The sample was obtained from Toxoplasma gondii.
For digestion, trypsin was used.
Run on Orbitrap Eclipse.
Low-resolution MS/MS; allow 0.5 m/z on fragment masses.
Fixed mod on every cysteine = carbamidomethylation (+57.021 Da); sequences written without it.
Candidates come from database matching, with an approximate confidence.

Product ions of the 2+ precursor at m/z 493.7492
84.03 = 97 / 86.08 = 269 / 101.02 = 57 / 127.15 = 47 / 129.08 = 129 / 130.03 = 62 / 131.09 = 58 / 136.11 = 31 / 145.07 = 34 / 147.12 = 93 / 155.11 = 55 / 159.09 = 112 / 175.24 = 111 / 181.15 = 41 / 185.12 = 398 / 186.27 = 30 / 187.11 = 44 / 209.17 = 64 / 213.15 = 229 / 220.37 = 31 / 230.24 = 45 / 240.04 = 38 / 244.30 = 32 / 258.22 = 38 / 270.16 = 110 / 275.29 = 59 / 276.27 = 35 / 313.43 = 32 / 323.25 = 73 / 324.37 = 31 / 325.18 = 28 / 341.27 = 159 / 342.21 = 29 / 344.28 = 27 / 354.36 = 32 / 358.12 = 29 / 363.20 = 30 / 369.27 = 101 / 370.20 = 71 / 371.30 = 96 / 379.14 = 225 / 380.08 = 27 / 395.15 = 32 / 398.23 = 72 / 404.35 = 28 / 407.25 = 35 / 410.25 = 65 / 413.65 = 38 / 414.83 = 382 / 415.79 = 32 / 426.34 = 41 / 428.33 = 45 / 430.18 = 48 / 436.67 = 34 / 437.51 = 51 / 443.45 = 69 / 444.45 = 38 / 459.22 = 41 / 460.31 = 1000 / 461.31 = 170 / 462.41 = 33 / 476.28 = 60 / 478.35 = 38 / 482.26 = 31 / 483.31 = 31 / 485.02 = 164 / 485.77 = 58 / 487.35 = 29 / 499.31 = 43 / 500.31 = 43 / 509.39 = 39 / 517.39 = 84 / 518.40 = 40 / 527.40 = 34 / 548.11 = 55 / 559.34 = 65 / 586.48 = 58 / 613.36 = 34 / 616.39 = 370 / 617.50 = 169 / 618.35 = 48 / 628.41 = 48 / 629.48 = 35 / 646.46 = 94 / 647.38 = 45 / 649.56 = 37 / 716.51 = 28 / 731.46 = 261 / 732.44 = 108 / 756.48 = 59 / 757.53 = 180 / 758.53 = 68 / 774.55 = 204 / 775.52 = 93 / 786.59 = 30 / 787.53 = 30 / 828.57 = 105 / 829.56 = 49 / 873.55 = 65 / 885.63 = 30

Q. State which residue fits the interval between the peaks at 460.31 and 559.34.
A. Gap 99.03: valine (V), residue mass 99.07.

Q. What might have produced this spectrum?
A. TGPDGVPSTR
P(correct): 0.99
Other contenders: none in contention

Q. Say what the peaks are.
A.
175.24: y1 +R
276.27: y2 +T
363.20: y3 +S
460.31: y4 +P
559.34: y5 +V
616.39: y6 +G
731.46: y7 +D
828.57: y8 +P
414.83: y8(2+)
159.09: b2 +TG
371.30: b4 +PD
428.33: b5 +G
527.40: b6 +V
258.22: y2-H2O
410.25: b5-H2O
509.39: b6-H2O
485.02: parent-H2O(2+)
461.31: y4 isotope
617.50: y6 isotope
732.44: y7 isotope
829.56: y8 isotope

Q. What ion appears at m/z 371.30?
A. You are looking at b4 at m/z 371.30, which corresponds to the first 4 residues (TGPD), charge 1+.